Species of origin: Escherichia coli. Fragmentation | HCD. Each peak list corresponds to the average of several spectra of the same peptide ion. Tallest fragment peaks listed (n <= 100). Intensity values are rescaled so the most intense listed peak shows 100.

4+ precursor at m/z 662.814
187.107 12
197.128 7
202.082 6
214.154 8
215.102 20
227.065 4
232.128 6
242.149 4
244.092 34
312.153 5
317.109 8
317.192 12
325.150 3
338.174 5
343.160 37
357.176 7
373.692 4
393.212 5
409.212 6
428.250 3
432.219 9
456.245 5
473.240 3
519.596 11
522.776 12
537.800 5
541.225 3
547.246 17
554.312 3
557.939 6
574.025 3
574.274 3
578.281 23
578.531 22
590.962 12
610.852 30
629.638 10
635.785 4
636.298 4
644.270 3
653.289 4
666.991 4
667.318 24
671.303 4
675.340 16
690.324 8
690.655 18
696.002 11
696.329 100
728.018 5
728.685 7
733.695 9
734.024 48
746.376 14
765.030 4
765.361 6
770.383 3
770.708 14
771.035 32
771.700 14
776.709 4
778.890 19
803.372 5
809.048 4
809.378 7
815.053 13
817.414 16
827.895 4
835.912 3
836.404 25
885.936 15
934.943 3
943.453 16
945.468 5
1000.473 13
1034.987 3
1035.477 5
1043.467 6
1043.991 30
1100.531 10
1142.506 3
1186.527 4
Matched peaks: 343.16 b3 | 215.10 b2 | 547.25 y5 | 817.41 y8 | 675.34 y6 | 746.38 y7 | 522.78 y10^2 | 187.11 a2 | 317.19 y3 | 432.22 y4 | 317.11 SND internal | 357.18 DQL internal | 409.21 y8^2 | 338.17 y6^2 | 945.47 y9 | 456.25 b4 | 636.30 y12-H2O^2 | 373.69 y7^2 | 325.15 b3-H2O | 428.25 a4 | 473.24 y9^2
Peptide: VDQLSNDVNAM(ox)RS(carb)DVQAAKDDAAR
Conf.: strong
Lower-ranked matches: n/a
Molecular formula: C104H174N36O43S; Intensity explained: 23%; Bonds covered: 11 of 23; Protein match: Major outer membrane lipoprotein Lpp (lpp, P69776); Stretches of unproven order: V1-D2, S5-D14, A22-R24